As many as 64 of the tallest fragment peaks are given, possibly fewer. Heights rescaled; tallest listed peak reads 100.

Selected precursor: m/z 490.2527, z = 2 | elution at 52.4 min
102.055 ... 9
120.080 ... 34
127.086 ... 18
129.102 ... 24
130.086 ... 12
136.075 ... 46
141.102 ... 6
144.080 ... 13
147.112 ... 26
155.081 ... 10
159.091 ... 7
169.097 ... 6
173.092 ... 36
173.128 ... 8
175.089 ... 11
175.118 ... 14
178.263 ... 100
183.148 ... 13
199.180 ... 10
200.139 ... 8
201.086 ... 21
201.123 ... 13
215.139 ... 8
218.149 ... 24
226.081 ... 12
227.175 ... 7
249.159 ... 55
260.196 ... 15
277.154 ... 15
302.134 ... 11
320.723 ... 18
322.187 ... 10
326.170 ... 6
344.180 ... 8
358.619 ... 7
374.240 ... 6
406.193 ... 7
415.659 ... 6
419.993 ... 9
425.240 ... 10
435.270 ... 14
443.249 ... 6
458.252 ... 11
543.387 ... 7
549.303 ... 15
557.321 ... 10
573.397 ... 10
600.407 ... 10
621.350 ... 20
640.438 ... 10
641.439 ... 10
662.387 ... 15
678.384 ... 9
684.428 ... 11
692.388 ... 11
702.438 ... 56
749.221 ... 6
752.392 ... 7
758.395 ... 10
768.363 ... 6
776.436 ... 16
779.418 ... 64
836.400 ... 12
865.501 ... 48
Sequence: AESAWLFR
ID confidence: very high
PTMs: none
Elemental formula: C46H66N12O12
Calculated mass: 978.4923 Da
Precursor mass error: -1.5 ppm
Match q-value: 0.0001
Observed mass: 978.491 Da
Stretches of unproven order: A1-E2
Fragment matches: 102.055: immonium E, 120.080: immonium F, 159.091: immonium W, 173.092: a2, 175.118: y1, 201.086: b2, 322.187: y2, 435.270: y3, 621.350: y4, 692.388: y5, 779.418: y6

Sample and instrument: Sample conditions: organism: Papio (baboon). The digestion used trypsin. MS/MS on Orbitrap Fusion Lumos, fragmentation by HCD.